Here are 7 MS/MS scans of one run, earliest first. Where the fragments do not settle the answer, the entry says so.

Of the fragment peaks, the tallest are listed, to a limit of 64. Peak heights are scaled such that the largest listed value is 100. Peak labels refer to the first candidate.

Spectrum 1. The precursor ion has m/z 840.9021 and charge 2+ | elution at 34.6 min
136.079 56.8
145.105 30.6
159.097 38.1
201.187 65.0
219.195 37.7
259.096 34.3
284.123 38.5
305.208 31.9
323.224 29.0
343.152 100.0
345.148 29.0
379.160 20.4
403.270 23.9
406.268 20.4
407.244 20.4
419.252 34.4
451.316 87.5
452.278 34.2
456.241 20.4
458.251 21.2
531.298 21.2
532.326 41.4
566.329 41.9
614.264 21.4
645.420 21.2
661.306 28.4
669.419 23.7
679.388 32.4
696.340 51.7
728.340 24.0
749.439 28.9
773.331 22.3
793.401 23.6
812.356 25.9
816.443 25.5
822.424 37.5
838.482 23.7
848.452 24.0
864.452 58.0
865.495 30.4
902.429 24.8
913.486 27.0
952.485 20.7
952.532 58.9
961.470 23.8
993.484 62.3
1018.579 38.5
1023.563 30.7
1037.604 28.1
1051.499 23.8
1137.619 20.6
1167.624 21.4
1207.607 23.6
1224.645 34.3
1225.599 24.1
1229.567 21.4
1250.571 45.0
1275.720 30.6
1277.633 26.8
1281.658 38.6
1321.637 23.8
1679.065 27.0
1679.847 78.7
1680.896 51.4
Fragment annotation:
m/z 452.278: b1
m/z 696.340: b3
m/z 793.401: b4
m/z 864.452: b5
m/z 993.484: b6
m/z 1229.567: y12
m/z 1250.571: b9
m/z 1321.637: b10
Plausible peptides:
1. (itraq8)-FEDPAEGEAALID	0.70
2. another sequence or form	0.30

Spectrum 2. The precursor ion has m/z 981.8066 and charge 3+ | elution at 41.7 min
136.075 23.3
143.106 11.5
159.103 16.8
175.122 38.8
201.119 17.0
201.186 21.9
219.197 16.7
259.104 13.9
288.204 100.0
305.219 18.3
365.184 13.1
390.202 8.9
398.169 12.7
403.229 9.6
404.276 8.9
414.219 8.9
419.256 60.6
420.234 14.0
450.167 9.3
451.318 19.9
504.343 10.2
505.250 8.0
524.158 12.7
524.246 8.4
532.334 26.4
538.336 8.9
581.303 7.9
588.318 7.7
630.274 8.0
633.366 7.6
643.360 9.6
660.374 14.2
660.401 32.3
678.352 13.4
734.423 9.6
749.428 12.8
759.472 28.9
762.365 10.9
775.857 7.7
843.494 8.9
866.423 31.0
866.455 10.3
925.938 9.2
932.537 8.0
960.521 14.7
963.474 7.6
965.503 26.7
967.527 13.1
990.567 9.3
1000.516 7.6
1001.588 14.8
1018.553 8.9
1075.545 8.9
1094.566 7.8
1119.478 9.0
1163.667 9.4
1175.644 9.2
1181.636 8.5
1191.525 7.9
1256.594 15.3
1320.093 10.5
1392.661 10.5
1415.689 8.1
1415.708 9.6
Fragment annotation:
m/z 136.075: Y immonium
m/z 175.122: y1
m/z 288.204: y2
m/z 390.202: y6++
m/z 403.229: y3
m/z 419.256: b1
m/z 504.343: a2
m/z 532.334: b2
m/z 643.360: b3-NH3
m/z 660.401: b3
m/z 759.472: b4
m/z 762.365: y6-NH3
m/z 843.494: b5-NH3
m/z 866.423: y7
m/z 965.503: y8
m/z 1075.545: y9-H2O
m/z 1181.636: b8
m/z 1415.708: b10
Plausible peptides:
1. (itraq8)-NLQVTASYPDGQSYQVSYNVDLR, carrying a sodium ion in place of a proton (+21.982 Da) at an undetermined site	0.90

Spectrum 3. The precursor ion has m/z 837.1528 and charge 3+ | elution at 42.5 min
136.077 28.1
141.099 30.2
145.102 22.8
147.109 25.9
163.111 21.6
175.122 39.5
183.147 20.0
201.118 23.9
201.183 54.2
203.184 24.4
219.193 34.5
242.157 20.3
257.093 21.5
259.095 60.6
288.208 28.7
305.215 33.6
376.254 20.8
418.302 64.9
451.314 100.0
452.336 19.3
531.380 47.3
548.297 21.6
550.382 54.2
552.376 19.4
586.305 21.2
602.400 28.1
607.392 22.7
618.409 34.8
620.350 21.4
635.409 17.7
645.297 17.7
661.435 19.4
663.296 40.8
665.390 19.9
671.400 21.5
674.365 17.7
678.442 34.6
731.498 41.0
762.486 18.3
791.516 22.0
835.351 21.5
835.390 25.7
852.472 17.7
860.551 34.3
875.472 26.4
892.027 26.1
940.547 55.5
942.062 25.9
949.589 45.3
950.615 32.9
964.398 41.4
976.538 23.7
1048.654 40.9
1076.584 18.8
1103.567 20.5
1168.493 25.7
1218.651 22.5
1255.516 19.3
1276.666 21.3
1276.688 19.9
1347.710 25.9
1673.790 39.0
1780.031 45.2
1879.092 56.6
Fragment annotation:
m/z 418.302: b1
m/z 451.314: y1
m/z 531.380: b2
m/z 550.382: y2
m/z 618.409: b3
m/z 678.442: y3
m/z 731.498: b4
m/z 791.516: y4
m/z 860.551: b5
m/z 949.589: y6
m/z 1048.654: y7
m/z 1218.651: b9
Plausible peptides:
1. (itraq8)-LISIEN(deam)GADGALVGTLQVK(itraq8) picked at isotope +2	0.85
2. (itraq8)-LISIENGADGALVGTLQVK(itraq8) picked at isotope +3	0.05
Intensity explained: 28%

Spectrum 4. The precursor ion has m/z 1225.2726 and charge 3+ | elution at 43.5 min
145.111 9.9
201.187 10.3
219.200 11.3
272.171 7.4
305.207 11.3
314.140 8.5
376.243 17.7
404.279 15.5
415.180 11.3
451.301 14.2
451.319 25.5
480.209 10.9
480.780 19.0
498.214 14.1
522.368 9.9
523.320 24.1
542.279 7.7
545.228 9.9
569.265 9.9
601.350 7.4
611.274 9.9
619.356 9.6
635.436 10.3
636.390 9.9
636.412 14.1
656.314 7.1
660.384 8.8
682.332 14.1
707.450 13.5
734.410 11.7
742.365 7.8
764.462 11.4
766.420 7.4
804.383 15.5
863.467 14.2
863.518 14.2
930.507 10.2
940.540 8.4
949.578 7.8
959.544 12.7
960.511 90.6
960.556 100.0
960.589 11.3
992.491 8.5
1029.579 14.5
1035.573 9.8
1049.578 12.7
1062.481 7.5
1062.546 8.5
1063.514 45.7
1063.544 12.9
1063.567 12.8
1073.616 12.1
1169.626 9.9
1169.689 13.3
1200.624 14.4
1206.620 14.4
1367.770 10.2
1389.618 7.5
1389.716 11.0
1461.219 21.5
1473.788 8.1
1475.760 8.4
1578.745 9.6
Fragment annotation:
m/z 404.279: b1
m/z 451.319: y1
m/z 480.780: y7++
m/z 601.350: b3-H2O
m/z 734.410: b4
m/z 960.511: y16++
m/z 960.556: y7
m/z 992.491: b7
m/z 1063.544: b8
m/z 1073.616: y8
m/z 1389.716: y25-H2O++
m/z 1473.788: y12-H2O
Plausible peptides:
1. (itraq8)-VSQN(deam)GSNAPGDGFAFFIAPTDTTIPPNSGGK(itraq8)	0.85
2. another sequence or form	0.15
Mass error: -15.3 ppm; Intensity explained: 34%

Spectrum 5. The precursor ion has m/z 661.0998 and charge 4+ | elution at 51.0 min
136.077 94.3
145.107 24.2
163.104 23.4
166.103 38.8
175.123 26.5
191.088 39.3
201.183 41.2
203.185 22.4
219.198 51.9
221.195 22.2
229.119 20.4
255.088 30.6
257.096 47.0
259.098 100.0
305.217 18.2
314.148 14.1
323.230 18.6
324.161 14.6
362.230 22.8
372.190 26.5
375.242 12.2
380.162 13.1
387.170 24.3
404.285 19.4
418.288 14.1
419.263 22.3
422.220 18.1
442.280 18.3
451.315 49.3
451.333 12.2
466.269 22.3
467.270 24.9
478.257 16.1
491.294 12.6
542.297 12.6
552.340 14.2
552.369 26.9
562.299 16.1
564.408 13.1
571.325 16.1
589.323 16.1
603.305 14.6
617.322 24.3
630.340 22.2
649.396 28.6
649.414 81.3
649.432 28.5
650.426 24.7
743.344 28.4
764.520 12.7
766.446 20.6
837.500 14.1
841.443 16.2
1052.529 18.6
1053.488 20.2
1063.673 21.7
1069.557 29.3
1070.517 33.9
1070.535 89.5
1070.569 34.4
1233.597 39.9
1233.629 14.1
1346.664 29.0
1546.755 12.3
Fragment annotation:
m/z 136.077: Y immonium
m/z 372.190: b4++
m/z 442.280: b1
m/z 451.315: y1
m/z 478.257: b6++
m/z 552.369: y2
m/z 571.325: b2
m/z 649.414: y3
m/z 743.344: b4
m/z 1052.529: b7-H2O
m/z 1053.488: b7-NH3
m/z 1070.535: b7
m/z 1233.597: b8
m/z 1346.664: b9
m/z 1546.755: b11-H2O
Plausible peptides:
1. (itraq8)-HEN(deam)GVLDYIMSLESVPTK(itraq8)	0.90
Mass error: -8.7 ppm; Intensity explained: 32%; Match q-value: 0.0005

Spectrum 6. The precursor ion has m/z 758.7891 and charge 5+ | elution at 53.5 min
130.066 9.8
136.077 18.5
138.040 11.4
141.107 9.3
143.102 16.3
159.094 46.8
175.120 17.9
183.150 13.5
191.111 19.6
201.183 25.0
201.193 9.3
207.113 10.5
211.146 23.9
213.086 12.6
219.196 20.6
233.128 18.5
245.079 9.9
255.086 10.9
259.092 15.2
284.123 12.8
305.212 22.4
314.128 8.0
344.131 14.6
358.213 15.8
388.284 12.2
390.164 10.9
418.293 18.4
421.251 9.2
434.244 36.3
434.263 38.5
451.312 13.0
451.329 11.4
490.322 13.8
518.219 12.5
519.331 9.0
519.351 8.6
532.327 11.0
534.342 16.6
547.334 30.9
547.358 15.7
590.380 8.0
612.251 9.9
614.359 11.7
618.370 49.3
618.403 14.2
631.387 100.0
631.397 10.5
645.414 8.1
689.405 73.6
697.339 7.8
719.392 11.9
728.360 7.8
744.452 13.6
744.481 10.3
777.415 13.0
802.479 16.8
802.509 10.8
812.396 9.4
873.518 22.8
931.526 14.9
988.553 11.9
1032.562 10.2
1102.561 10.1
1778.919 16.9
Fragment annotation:
m/z 136.077: Y immonium
m/z 159.094: W immonium
m/z 175.120: y1
m/z 305.212: cleaved tag
m/z 358.213: int PLF
m/z 390.164: int PYE
m/z 421.251: y3
m/z 434.263: b1
m/z 519.351: a2
m/z 534.342: y4
m/z 547.334: b2
m/z 590.380: a3
m/z 614.359: y5-NH3
m/z 618.370: b3
m/z 631.397: y5
m/z 689.405: b4
m/z 744.481: y6
m/z 802.509: b5
m/z 873.518: y7
m/z 931.526: b6
m/z 988.553: y8
Plausible peptides:
1. (itraq8)-ELAALETWNN(deam)GK(itraq8)PYEQSFNDELPLFVR	0.50
2. (itraq8)-ELAALETWN(deam)NGK(itraq8)PYEQSFNDELPLFVR	0.15
3. (itraq8)-ELAALETWNNGK(itraq8)PYEQSFNDELPLFVR picked at isotope +1	0.10
4. (itraq8)-ELAALETWNNGK(itraq8)PYEQSFN(deam)DELPLFVR	0.10
5. another sequence or form	0.15
Protein match: aldehyde dehydrogenase (NAD(+)) (Ahy_B01g054897, A0A445AUI1); Protein positions: 140-166

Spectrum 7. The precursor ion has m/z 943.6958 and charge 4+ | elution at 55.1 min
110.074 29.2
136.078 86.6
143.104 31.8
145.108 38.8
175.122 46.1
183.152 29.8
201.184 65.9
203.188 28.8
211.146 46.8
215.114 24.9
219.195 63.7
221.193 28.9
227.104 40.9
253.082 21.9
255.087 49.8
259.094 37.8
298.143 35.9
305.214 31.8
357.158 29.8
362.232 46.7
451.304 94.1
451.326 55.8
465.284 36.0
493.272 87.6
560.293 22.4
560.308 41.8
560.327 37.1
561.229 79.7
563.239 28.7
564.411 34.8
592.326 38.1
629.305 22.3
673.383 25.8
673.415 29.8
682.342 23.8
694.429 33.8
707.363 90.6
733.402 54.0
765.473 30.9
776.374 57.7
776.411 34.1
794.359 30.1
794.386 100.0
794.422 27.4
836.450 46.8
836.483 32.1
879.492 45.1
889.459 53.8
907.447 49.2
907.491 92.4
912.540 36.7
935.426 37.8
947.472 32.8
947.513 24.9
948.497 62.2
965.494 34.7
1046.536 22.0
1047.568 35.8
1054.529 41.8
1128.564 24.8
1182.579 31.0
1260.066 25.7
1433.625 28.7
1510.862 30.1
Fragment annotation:
m/z 110.074: H immonium
m/z 136.078: Y immonium
m/z 175.122: y1
m/z 357.158: int PMQ
m/z 362.232: b1
m/z 465.284: a2
m/z 493.272: b2
m/z 560.308: y5
m/z 592.326: b3
m/z 673.383: y6
m/z 707.363: b4
m/z 776.374: b5-H2O
m/z 794.386: b5
m/z 836.450: y7
m/z 889.459: b6-H2O
m/z 907.491: b6
m/z 947.513: y8-H2O
m/z 948.497: y8-NH3
m/z 965.494: y8
m/z 1054.529: b7
m/z 1128.564: y9
m/z 1182.579: b8
m/z 1260.066: y22++
Plausible peptides:
1. (itraq8)-GMVDSLFQAPMQTGTHYAVMSSYEYLSQGLR	0.75
2. (itraq8)-GMVDSLFQAPMNDGTHYAVMSSYEYISQGLR	0.10

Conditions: Organism of origin: Arachis hypogaea. Experimental condition: run type: fraction series; material: shell; extract: high-pH reversed-phase peptide fraction; itraq channels: mixed treatment conditions. Digestion protease: trypsin. Source instrument: TripleTOF 5600.